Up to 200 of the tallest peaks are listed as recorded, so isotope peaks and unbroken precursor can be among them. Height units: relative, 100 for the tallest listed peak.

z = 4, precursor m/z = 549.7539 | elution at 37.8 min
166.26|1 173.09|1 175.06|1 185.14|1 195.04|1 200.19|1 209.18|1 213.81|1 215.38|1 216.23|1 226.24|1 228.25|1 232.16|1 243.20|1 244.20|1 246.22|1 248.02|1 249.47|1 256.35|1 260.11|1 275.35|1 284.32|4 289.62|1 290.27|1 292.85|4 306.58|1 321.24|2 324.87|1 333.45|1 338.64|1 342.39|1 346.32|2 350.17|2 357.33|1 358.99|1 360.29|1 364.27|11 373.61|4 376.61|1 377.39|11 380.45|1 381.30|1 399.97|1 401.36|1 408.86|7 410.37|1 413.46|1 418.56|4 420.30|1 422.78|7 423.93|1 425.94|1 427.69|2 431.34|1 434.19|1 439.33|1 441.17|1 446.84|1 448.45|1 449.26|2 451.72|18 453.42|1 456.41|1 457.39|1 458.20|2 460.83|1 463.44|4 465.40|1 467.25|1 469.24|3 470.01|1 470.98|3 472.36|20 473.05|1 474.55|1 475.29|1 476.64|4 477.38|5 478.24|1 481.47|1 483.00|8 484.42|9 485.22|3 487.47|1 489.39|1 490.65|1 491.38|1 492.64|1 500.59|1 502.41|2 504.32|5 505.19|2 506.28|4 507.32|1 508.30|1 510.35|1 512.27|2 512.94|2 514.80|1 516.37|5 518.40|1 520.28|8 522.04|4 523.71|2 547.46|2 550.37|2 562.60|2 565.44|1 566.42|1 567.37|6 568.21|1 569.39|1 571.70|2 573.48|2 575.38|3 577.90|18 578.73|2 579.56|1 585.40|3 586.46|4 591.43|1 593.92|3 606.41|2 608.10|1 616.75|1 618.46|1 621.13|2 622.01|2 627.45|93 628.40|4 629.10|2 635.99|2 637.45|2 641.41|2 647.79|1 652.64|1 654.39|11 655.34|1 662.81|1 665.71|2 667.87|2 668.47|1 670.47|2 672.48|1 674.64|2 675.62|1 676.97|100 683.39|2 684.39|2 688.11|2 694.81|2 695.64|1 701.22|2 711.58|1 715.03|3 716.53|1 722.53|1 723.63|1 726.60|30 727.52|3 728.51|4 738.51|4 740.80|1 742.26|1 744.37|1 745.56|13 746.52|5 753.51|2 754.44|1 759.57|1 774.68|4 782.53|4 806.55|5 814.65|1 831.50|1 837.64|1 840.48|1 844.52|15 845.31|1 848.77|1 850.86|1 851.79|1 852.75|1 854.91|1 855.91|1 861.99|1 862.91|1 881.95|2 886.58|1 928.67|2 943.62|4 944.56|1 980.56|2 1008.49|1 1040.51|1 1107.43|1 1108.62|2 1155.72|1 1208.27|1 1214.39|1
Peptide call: (+57.02)-TPEVTC(+57.02)VVVDVSHEDPEVK (leaning); or TPE(+57.02)VTC(+57.02)VVVDVSHEDPEVK (doubtful)
Positional isomers that this scan does not fully resolve.
Precursor neutral mass: 2194.986 Da
What each peak is (best match):
y12++	676.97
y11++	627.45
y13++	726.60
y4	472.36
y12+++	451.72
y10++	577.90
b7	844.52
b6	745.56
b4	484.42
y9++	520.28
b5-H2O	567.37
y14++	806.55
b6 isotope	746.52
b9++	522.04
b8	943.62
b4 isotope	485.22
b5	585.40
b5-H2O isotope	568.21
b8 isotope	944.56

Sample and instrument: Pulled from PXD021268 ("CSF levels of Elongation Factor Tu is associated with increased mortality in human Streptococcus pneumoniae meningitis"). The sample is from Homo sapiens. Recorded for this sample: material: cerebrospinal fluid; clinical group: pneumococcal meningitis; time: hospital admission, before antibiotics. Proteins were proteolysed with trypsin. MS/MS on LTQ Orbitrap, fragmentation by CID. Expect fragment mass errors of up to 0.5 m/z.